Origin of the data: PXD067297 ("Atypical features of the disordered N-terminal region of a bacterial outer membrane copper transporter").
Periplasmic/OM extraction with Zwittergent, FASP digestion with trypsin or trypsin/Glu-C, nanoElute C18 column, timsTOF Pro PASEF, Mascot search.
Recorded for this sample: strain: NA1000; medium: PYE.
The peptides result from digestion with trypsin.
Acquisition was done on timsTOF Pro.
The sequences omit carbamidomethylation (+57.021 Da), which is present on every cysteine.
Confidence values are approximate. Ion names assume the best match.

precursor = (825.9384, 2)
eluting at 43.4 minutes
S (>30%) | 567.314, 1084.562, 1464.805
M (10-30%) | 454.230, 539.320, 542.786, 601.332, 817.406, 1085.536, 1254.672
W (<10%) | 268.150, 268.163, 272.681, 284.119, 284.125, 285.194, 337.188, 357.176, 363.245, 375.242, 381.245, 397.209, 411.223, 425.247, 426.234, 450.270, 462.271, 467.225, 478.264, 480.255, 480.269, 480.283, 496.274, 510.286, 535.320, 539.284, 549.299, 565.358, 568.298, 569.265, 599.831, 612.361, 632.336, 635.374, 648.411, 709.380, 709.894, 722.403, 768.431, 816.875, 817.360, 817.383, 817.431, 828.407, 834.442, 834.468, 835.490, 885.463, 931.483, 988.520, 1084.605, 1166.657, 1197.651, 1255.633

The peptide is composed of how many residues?
Number of residues: 16.

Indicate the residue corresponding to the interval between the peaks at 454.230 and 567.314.
Spacing 113.084 -> leucine or isoleucine (L/I), residue mass 113.084.

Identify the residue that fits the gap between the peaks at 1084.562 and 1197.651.
The interval measures 113.089 and matches leucine or isoleucine (L/I), residue mass 113.084.

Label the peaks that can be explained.
601.33,y5
817.41,y7 +SE
1084.56,y10 +PGL
542.79,y10(2+)
1197.65,y11 +L
1254.67,y12 +G
1464.81,y14 +PI
768.43,y15(2+) +A
284.13,b3 +DAP
397.21,b4 +I
454.23,b5 +G
567.31,b6 +L
834.47,b9 +PGL
549.30,b6-H2O
426.23,a5
539.32,a6
817.43,precursor-NH3(2+)

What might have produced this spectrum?
#1 DAPIGLPGLSEPETVR 0.99

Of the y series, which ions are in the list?
y5, y7, y10, y11, y12, y14 and y15.

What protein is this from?
Probable glycine dehydrogenase (decarboxylating) subunit 2 (gcvPB, Q9A354), residues 66 to 81.